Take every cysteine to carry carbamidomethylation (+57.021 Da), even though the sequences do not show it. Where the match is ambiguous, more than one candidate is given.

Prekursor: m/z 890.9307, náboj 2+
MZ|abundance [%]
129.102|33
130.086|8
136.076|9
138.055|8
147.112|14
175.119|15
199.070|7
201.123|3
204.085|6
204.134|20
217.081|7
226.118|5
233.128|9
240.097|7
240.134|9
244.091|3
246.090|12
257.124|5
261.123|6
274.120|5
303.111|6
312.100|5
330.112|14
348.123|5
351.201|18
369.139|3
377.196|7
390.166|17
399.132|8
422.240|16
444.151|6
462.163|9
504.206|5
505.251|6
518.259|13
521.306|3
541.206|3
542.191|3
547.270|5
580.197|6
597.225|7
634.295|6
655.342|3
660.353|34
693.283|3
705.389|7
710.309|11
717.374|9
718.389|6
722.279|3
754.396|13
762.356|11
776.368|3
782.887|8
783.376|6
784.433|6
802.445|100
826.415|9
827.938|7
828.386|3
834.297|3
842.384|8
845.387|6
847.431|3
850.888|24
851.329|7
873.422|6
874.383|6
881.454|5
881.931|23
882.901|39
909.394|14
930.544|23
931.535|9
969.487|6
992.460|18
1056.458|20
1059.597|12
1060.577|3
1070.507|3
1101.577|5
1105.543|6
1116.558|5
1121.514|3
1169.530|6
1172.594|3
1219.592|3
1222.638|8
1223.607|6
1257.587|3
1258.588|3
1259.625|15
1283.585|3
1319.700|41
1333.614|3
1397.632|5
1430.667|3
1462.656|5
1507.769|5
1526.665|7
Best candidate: ESMNPYEKPPSVAFGK
Match confidence: 99%
Modifications: none
Molecular formula: C80H121N19O25S
Matched intensity: 55%
Bond coverage: 14 of 15
Marked peaks: 802.445 -> y_8, 1319.700 -> y_12, 660.353 -> y_12²⁺, 129.102 -> y_1-H2O, 930.544 -> y_9, 881.931 -> p-H2O²⁺, 204.134 -> y_2, 351.201 -> y_3, 390.166 -> int. PYE, 422.240 -> y_4, 330.112 -> b_3-H2O, 147.112 -> y_1, 518.259 -> int. PYEK, 246.090 -> int. MN, 1059.597 -> y_10, 136.076 -> Y immonium, 717.374 -> y_13²⁺, 826.415 -> y_15²⁺, 233.128 -> int. PY-CO, 462.163 -> b_4, 1222.638 -> y_11, 782.887 -> y_14²⁺, 130.086 -> y_1-NH3, 851.329 -> b_7, 705.389 -> y_7, 217.081 -> b_2, 199.070 -> b_2-H2O, 444.151 -> b_4-H2O, 261.123 -> int. PY, 784.433 -> y_8-H2O, 504.206 -> int. NPYE, 348.123 -> b_3, 521.306 -> y_5, 541.206 -> b_5-H2O, 834.297 -> b_7-NH3, 542.191 -> b_5-NH3, 722.279 -> b_6, 1430.667 -> b_13

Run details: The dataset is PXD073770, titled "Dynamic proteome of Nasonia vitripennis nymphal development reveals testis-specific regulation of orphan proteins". Biological source: Nasonia vitripennis. The proteins underwent trypsin digestion. MS/MS acquired on Q Exactive HF.